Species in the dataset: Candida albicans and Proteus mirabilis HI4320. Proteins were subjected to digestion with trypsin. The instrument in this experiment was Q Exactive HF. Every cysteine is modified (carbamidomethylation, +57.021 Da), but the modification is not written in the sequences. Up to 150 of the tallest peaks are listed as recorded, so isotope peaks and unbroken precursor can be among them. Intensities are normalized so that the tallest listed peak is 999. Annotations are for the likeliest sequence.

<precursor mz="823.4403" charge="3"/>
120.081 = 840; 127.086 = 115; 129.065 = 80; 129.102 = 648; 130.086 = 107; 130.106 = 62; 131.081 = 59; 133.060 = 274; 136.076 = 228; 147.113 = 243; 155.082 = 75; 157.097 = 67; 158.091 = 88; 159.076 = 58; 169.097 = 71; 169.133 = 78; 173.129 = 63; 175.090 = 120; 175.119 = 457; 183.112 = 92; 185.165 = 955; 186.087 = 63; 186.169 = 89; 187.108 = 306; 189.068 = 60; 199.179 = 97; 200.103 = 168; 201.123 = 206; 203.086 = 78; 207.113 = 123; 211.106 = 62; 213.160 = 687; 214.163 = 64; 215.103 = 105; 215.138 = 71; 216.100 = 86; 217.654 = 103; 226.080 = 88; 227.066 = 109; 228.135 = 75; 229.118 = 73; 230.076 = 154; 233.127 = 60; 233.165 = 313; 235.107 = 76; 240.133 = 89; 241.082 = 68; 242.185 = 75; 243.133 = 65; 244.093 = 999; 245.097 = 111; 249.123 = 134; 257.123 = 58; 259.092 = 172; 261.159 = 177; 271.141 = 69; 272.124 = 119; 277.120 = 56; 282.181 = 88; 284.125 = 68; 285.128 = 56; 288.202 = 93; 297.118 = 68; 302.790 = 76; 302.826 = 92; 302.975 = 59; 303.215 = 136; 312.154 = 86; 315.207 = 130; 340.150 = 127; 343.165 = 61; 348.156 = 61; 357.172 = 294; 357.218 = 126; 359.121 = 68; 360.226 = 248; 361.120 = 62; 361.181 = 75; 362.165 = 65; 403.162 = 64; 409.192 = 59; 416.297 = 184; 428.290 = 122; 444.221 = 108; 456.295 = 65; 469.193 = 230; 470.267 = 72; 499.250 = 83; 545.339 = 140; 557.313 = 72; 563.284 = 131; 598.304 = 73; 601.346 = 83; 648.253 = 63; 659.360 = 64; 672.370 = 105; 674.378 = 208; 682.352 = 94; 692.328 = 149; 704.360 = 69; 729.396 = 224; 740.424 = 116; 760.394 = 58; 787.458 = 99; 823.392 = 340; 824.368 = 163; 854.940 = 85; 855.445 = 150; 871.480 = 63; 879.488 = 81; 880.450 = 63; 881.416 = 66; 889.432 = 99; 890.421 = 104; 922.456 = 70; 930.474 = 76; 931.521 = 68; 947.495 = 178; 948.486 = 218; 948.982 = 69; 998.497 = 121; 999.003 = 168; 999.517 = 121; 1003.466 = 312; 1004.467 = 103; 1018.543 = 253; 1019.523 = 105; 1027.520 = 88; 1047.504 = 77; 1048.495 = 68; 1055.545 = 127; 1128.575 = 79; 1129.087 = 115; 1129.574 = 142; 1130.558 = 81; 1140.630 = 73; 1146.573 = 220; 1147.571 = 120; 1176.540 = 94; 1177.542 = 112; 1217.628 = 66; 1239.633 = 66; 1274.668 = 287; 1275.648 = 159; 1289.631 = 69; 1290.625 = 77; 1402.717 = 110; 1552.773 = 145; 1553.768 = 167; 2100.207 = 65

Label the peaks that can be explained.
y1 +R at 175.119, y2 +I at 288.202, y5 +NQA at 601.346, y6 +A at 672.370, y7 +G at 729.396, y8 +C at 889.432, y9 +N at 1003.466, y14 at 1552.773, y15++ +R at 854.940, y18++ +TAD at 998.497, y20++ +FL at 1128.575, b2 +VI at 213.160, b3 +F at 360.226, b19++ at 1055.545, y1-NH3 at 158.091, y4-NH3 at 470.267, a2 at 185.165, internal TADR at 444.221, Imm-F at 120.081, a2 13C at 186.169, b2 13C at 214.163, y15++ 13C at 855.445, y18++ 13C at 999.003, y9 13C at 1004.467, y14 13C at 1553.768

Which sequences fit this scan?
VIFLTADRPPELINCGANQAIR
Confidence: confident, 99%
Further peaks fit a co-eluting peptide: DQLLENLQEGMEVK/2 at m/z 823.41, with y1 at 147.113, b2 at 244.093, b3 at 357.172, y5 at 563.284, y6 at 692.328, y9 at 1047.504, y11 at 1289.631, y12 at 1402.717